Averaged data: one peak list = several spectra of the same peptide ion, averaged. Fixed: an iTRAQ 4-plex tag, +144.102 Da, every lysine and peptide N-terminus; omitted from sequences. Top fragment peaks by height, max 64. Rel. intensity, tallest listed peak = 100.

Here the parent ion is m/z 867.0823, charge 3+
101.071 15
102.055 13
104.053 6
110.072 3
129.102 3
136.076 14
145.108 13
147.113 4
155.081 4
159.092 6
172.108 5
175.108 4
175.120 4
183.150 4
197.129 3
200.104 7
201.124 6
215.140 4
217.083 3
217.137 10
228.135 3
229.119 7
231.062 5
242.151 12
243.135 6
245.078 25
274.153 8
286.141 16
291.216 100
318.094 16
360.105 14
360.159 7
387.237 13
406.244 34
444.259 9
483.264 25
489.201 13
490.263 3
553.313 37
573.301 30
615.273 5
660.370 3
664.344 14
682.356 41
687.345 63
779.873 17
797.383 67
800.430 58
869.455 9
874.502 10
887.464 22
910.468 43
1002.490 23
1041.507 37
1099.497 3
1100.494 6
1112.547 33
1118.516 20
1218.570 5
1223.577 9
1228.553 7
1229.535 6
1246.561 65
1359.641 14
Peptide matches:
1) ELGENLSDDELQAMIDEFDK - 99%
Modified residues: only the fixed ones | Formula: C105[13C]6H175N25[15N]2O42S | Bonds covered: 18 of 19 | Residues whose order the peaks leave open: D9-E10
Assigned peaks: y1 = 291.216, y2 = 406.244, y3 = 553.313, y4 = 682.356, y5 = 797.383, y6 = 910.468, y7 = 1041.507, y8 = 1112.547, b1 = 274.153, b2 = 387.237, b3 = 444.259, b4 = 573.301, b5 = 687.345, b6 = 800.430, b7 = 887.464, b8 = 1002.490, b10 = 1246.561, b11 = 1359.641, y4-H2O = 664.344, y9-NH3 = 1223.577, b7-H2O = 869.455, b9-H2O = 1099.497, b9-NH3 = 1100.494, b10-H2O = 1228.553, b10-NH3 = 1229.535, a10 = 1218.570, internal-QA-CO = 172.108, internal-QA = 200.104, internal-LS = 201.124, internal-EL-CO = 215.140, internal-DE-CO = 217.083, internal-NL = 228.135, internal-ID = 229.119, internal-DD = 231.062, internal-LQ = 242.151, internal-EL = 243.135, internal-DE = 245.078, internal-SDD = 318.094, internal-DDE = 360.105, internal-MID = 360.159, internal-MIDE = 489.201, Imm-Q = 101.071, Imm-E = 102.055, Imm-M = 104.053, cleaved tag = 145.108

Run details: The sample analysed here came from Plasmodium falciparum. Acquired with HCD fragmentation.